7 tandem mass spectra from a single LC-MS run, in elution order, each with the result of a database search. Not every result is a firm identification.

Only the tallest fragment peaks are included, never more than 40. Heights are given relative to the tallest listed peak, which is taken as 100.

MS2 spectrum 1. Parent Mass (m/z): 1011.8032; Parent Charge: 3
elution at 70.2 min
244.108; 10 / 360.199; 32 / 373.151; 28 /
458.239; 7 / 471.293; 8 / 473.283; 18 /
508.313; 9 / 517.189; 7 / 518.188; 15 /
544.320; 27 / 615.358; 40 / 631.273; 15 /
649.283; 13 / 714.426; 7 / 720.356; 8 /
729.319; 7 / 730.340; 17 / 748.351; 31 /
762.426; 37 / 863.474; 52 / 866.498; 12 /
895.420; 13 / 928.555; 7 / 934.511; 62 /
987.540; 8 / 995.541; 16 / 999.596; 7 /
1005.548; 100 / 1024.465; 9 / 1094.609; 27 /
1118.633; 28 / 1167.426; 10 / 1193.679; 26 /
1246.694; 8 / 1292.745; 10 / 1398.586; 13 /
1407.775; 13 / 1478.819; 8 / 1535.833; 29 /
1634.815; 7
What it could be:
  EFGSDLVFEC[+57.0215]DVGSDEQIAATFAALGQR isolated at M+1	99%
Marked peaks:
244.108; 10 <n/a> / 360.199; 32 <y3> / 373.151; 28 <n/a> /
458.239; 7 <n/a> / 471.293; 8 <n/a> / 473.283; 18 <y4> /
508.313; 9 <n/a> / 517.189; 7 <n/a> / 518.188; 15 <b5-H2O> /
544.320; 27 <y5> / 615.358; 40 <y6> / 631.273; 15 <b6-H2O> /
649.283; 13 <b6> / 714.426; 7 <n/a> / 720.356; 8 <a7> /
729.319; 7 <n/a> / 730.340; 17 <b7-H2O> / 748.351; 31 <b7> /
762.426; 37 <y7> / 863.474; 52 <y8> / 866.498; 12 <n/a> /
895.420; 13 <b8> / 928.555; 7 <n/a> / 934.511; 62 <y9> /
987.540; 8 <y10-H2O> / 995.541; 16 <n/a> / 999.596; 7 <n/a> /
1005.548; 100 <y10> / 1024.465; 9 <b9> / 1094.609; 27 <n/a> /
1118.633; 28 <y11> / 1167.426; 10 <n/a> / 1193.679; 26 <n/a> /
1246.694; 8 <y12> / 1292.745; 10 <n/a> / 1398.586; 13 <b12> /
1407.775; 13 <n/a> / 1478.819; 8 <n/a> / 1535.833; 29 <n/a> /
1634.815; 7 <y16>

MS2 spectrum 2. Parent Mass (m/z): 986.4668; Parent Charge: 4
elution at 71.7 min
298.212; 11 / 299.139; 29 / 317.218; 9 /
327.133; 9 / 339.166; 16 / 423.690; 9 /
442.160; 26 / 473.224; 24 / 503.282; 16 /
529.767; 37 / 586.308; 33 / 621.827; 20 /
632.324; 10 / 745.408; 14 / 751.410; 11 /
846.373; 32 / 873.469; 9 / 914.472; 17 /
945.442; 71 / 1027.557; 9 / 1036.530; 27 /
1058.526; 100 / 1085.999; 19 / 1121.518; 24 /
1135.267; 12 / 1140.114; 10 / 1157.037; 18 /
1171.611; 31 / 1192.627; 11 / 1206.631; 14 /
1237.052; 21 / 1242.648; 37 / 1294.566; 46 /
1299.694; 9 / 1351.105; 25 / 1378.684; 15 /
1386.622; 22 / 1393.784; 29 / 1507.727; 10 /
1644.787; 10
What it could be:
  [+26.0157]-AGYRAGEDVLLALDC[+57.0215]AASEFYHEGEGVYQLEGEGLK	60%
Marked peaks:
298.212; 11 <internal-LLA> / 299.139; 29 <n/a> / 317.218; 9 <y3> /
327.133; 9 <n/a> / 339.166; 16 <n/a> / 423.690; 9 <b8^2> /
442.160; 26 <n/a> / 473.224; 24 <b9^2> / 503.282; 16 <y5> /
529.767; 37 <b10^2> / 586.308; 33 <b11^2> / 621.827; 20 <b12^2> /
632.324; 10 <y6> / 745.408; 14 <y7> / 751.410; 11 <n/a> /
846.373; 32 <b8> / 873.469; 9 <y8> / 914.472; 17 <n/a> /
945.442; 71 <b9> / 1027.557; 9 <n/a> / 1036.530; 27 <y9> /
1058.526; 100 <b10> / 1085.999; 19 <y19^2> / 1121.518; 24 <y20^2> /
1135.267; 12 <n/a> / 1140.114; 10 <n/a> / 1157.037; 18 <y21^2> /
1171.611; 31 <b11> / 1192.627; 11 <y11> / 1206.631; 14 <n/a> /
1237.052; 21 <y22^2> / 1242.648; 37 <b12> / 1294.566; 46 <y23^2> /
1299.694; 9 <n/a> / 1351.105; 25 <y24^2> / 1378.684; 15 <y13> /
1386.622; 22 <y25^2> / 1393.784; 29 <n/a> / 1507.727; 10 <y14> /
1644.787; 10 <y15>

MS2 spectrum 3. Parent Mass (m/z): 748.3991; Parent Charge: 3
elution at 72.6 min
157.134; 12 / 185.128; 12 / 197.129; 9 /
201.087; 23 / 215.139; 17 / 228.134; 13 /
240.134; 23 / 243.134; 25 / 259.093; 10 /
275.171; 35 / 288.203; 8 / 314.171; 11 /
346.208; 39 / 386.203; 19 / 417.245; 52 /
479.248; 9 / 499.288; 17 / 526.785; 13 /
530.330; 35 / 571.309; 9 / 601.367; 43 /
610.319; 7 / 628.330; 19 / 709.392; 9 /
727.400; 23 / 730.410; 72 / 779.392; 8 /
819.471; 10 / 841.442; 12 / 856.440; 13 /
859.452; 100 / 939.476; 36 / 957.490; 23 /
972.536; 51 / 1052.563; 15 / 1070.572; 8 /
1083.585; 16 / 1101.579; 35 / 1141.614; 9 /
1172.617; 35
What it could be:
  ASVQIEVETLAELEEALAAGAK isolated at M+1	99%
Marked peaks:
157.134; 12 <internal-LA-CO> / 185.128; 12 <internal-LA> / 197.129; 9 <internal-TL-H2O> /
201.087; 23 <internal-AE> / 215.139; 17 <internal-TL> / 228.134; 13 <internal-VQ> /
240.134; 23 <b3-H2O> / 243.134; 25 <internal-IE> / 259.093; 10 <internal-EE> /
275.171; 35 <y3> / 288.203; 8 <n/a> / 314.171; 11 <internal-LAE> /
346.208; 39 <y4> / 386.203; 19 <b4> / 417.245; 52 <y5> /
479.248; 9 <n/a> / 499.288; 17 <b5> / 526.785; 13 <n/a> /
530.330; 35 <y6> / 571.309; 9 <n/a> / 601.367; 43 <y7> /
610.319; 7 <b6-H2O> / 628.330; 19 <b6> / 709.392; 9 <b7-H2O> /
727.400; 23 <b7> / 730.410; 72 <y8> / 779.392; 8 <n/a> /
819.471; 10 <n/a> / 841.442; 12 <y9-H2O> / 856.440; 13 <b8> /
859.452; 100 <y9> / 939.476; 36 <b9-H2O> / 957.490; 23 <b9> /
972.536; 51 <y10> / 1052.563; 15 <b10-H2O> / 1070.572; 8 <b10> /
1083.585; 16 <n/a> / 1101.579; 35 <y11> / 1141.614; 9 <b11> /
1172.617; 35 <y12>

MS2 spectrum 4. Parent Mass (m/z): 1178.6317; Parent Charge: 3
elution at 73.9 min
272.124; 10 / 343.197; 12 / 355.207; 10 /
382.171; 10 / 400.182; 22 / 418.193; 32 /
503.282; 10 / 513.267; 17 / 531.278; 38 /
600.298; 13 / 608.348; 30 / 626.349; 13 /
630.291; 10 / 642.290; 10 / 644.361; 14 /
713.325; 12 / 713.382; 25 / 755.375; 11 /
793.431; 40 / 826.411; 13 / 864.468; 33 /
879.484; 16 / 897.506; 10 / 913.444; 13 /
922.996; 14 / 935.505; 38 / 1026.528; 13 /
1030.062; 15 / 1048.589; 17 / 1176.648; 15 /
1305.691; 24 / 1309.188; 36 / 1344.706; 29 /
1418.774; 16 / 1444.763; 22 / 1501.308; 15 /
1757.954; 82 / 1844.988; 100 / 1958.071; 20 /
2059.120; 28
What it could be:
  STTQILSLAGC[+57.0215]DLLTISPELLEQLAAGQGPVAHK isolated at M+2	99%
Marked peaks:
272.124; 10 <b3-H2O> / 343.197; 12 <internal-TQI> / 355.207; 10 <y3> /
382.171; 10 <n/a> / 400.182; 22 <b4-H2O> / 418.193; 32 <b4> /
503.282; 10 <a5> / 513.267; 17 <b5-H2O> / 531.278; 38 <b5> /
600.298; 13 <n/a> / 608.348; 30 <y6> / 626.349; 13 <b6-H2O> /
630.291; 10 <n/a> / 642.290; 10 <n/a> / 644.361; 14 <b6> /
713.325; 12 <n/a> / 713.382; 25 <b7-H2O> / 755.375; 11 <n/a> /
793.431; 40 <y8> / 826.411; 13 <n/a> / 864.468; 33 <y9> /
879.484; 16 <y17^2> / 897.506; 10 <b9-H2O> / 913.444; 13 <n/a> /
922.996; 14 <y18^2> / 935.505; 38 <y10> / 1026.528; 13 <n/a> /
1030.062; 15 <y20^2> / 1048.589; 17 <y11> / 1176.648; 15 <y12> /
1305.691; 24 <y13> / 1309.188; 36 <y25^2> / 1344.706; 29 <y26^2> /
1418.774; 16 <y14> / 1444.763; 22 <y28^2> / 1501.308; 15 <y29^2> /
1757.954; 82 <y17> / 1844.988; 100 <y18> / 1958.071; 20 <y19> /
2059.120; 28 <y20>

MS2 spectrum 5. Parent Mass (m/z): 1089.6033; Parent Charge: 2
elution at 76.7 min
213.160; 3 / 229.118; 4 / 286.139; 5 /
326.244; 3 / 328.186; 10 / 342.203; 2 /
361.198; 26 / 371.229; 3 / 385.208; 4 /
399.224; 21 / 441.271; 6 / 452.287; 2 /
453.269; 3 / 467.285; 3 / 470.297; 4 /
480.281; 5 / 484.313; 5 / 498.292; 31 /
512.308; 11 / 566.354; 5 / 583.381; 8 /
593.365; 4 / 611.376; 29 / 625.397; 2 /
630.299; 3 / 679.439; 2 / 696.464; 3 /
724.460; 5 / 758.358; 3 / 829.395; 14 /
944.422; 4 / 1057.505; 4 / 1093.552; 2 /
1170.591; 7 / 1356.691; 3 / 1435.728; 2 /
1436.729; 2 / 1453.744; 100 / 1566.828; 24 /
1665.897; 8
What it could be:
  IGIDLVIPSVLLDAGAGPDWR isolated at M+1	98%
Marked peaks:
213.160; 3 <internal-LV> / 229.118; 4 <internal-ID> / 286.139; 5 <internal-GID> /
326.244; 3 <internal-LVI> / 328.186; 10 <internal-DLV> / 342.203; 2 <internal-IDL> /
361.198; 26 <y2> / 371.229; 3 <a4> / 385.208; 4 <n/a> /
399.224; 21 <b4> / 441.271; 6 <internal-IDLV> / 452.287; 2 <n/a> /
453.269; 3 <n/a> / 467.285; 3 <n/a> / 470.297; 4 <n/a> /
480.281; 5 <n/a> / 484.313; 5 <a5> / 498.292; 31 <n/a> /
512.308; 11 <b5> / 566.354; 5 <n/a> / 583.381; 8 <a6> /
593.365; 4 <b6-H2O> / 611.376; 29 <b6> / 625.397; 2 <n/a> /
630.299; 3 <y5> / 679.439; 2 <n/a> / 696.464; 3 <a7> /
724.460; 5 <b7> / 758.358; 3 <y7> / 829.395; 14 <y8> /
944.422; 4 <y9> / 1057.505; 4 <y10> / 1093.552; 2 <n/a> /
1170.591; 7 <y11> / 1356.691; 3 <y13> / 1435.728; 2 <y14-H2O> /
1436.729; 2 <y14-NH3> / 1453.744; 100 <y14> / 1566.828; 24 <y15> /
1665.897; 8 <y16>

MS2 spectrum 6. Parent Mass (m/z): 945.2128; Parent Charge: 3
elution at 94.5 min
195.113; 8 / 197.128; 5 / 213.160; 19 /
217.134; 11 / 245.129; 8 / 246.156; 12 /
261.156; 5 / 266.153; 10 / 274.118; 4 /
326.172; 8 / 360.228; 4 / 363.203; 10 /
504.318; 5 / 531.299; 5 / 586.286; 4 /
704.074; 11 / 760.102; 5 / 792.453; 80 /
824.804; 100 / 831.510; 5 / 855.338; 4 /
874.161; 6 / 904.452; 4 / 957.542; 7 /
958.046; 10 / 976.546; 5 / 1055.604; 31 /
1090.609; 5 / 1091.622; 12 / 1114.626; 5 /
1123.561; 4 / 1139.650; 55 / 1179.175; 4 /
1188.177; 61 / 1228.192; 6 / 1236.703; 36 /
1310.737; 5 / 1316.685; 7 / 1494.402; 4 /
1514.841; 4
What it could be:
  VLFPPPAPVGLEVIALAVAALFDREAR isolated at M+2	90%
Marked peaks:
195.113; 8 <internal-PP> / 197.128; 5 <internal-PV> / 213.160; 19 <b2> /
217.134; 11 <internal-FP-CO> / 245.129; 8 <internal-FP> / 246.156; 12 <y2> /
261.156; 5 <n/a> / 266.153; 10 <y4^2> / 274.118; 4 <n/a> /
326.172; 8 <n/a> / 360.228; 4 <b3> / 363.203; 10 <internal-PPPA> /
504.318; 5 <n/a> / 531.299; 5 <y4> / 586.286; 4 <n/a> /
704.074; 11 <n/a> / 760.102; 5 <n/a> / 792.453; 80 <n/a> /
824.804; 100 <y24^3> / 831.510; 5 <n/a> / 855.338; 4 <n/a> /
874.161; 6 <n/a> / 904.452; 4 <n/a> / 957.542; 7 <y18^2> /
958.046; 10 <y18^2 M+1> / 976.546; 5 <n/a> / 1055.604; 31 <y20^2> /
1090.609; 5 <n/a> / 1091.622; 12 <n/a> / 1114.626; 5 <n/a> /
1123.561; 4 <n/a> / 1139.650; 55 <y22^2> / 1179.175; 4 <y23-H2O^2> /
1188.177; 61 <y23^2> / 1228.192; 6 <y24-NH3^2> / 1236.703; 36 <y24^2> /
1310.737; 5 <n/a> / 1316.685; 7 <n/a> / 1494.402; 4 <n/a> /
1514.841; 4 <n/a>

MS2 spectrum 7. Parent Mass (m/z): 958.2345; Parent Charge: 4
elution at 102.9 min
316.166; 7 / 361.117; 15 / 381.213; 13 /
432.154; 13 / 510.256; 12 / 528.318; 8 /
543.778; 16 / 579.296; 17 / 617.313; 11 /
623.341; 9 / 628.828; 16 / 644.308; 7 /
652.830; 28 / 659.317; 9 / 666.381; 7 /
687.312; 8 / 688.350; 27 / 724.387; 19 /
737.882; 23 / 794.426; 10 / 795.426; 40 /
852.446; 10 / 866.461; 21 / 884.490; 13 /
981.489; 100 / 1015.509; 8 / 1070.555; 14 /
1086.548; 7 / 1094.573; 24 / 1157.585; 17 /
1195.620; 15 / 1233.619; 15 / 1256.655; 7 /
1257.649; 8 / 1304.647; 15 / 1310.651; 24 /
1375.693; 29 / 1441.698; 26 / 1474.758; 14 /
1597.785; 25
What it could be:
  AFPVIEQVADYAAVLLC[+57.0215]AEAVGVMDTLN[+0.9840]AATLEYAK isolated at M+2	90%
Marked peaks:
316.166; 7 <b3> / 361.117; 15 <internal-C[+57.0215]AE> / 381.213; 13 <y3> /
432.154; 13 <internal-C[+57.0215]AEA> / 510.256; 12 <y4> / 528.318; 8 <b5> /
543.778; 16 <n/a> / 579.296; 17 <n/a> / 617.313; 11 <n/a> /
623.341; 9 <y5> / 628.828; 16 <n/a> / 644.308; 7 <n/a> /
652.830; 28 <n/a> / 659.317; 9 <n/a> / 666.381; 7 <internal-PVIEQV> /
687.312; 8 <n/a> / 688.350; 27 <n/a> / 724.387; 19 <y6> /
737.882; 23 <n/a> / 794.426; 10 <n/a> / 795.426; 40 <y7> /
852.446; 10 <n/a> / 866.461; 21 <y8> / 884.490; 13 <b8> /
981.489; 100 <y9> / 1015.509; 8 <n/a> / 1070.555; 14 <b10> /
1086.548; 7 <n/a> / 1094.573; 24 <y10> / 1157.585; 17 <n/a> /
1195.620; 15 <y11> / 1233.619; 15 <b11> / 1256.655; 7 <n/a> /
1257.649; 8 <n/a> / 1304.647; 15 <b12> / 1310.651; 24 <y12> /
1375.693; 29 <b13> / 1441.698; 26 <y13> / 1474.758; 14 <b14> /
1597.785; 25 <y15>

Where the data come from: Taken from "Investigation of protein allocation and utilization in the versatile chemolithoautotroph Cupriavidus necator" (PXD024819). The sample under study is from Cupriavidus necator H16. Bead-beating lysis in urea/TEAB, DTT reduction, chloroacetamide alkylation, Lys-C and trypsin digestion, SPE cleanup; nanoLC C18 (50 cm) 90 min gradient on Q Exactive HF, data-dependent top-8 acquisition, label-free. Experimental condition: strain: H16 (DSM 428); genome: GCA_000009285.2; material: whole cells; setting: chemostat steady state; medium: minimal medium, ammonium limitation (fructose carbon source); dilution rate: 0.20 per hour. Enzymatic digestion was performed using trypsin. Fragmentation: HCD; instrument: Q Exactive HF.